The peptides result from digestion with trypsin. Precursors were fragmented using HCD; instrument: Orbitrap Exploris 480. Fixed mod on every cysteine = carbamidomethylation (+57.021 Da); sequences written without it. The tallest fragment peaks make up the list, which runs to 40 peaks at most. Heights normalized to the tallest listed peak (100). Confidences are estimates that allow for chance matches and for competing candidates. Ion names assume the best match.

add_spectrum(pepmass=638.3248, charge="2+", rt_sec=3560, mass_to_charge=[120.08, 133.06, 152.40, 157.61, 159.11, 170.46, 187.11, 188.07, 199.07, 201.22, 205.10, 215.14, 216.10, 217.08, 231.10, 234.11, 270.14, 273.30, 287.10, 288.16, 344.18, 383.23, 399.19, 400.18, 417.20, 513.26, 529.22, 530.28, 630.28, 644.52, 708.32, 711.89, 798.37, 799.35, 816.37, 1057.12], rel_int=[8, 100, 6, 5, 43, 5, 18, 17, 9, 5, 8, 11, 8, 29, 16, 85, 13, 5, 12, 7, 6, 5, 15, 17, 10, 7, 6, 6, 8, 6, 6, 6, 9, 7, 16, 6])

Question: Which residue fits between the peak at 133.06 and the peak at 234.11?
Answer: It works out to 101.05, which fits threonine (T) (residue mass 101.05).

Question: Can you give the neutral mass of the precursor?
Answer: The calculation (m/z − 1.00728) × 2 returns 1274.635 Da.

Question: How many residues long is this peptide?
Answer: Length: 12 residues.

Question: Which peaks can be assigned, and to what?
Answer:
| m/z | ion |
|---|---|
| 133.06 | y1 |
| 234.11 | y2 |
| 187.11 | b2 |
| 288.16 | b3 |
| 417.20 | b4 |
| 530.28 | b5 |
| 816.37 | b8 |
| 216.10 | y2-H2O |
| 217.08 | y2-NH3 |
| 270.14 | b3-H2O |
| 399.19 | b4-H2O |
| 798.37 | b8-H2O |
| 799.35 | b8-NH3 |
| 159.11 | a2 |
| 215.14 | int. IT |
| 231.10 | int. TE |
| 287.10 | int. NGD |
| 344.18 | int. TEL |
| 400.18 | int. LNGD |

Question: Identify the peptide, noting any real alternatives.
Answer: SVTELNGDIITN - 99%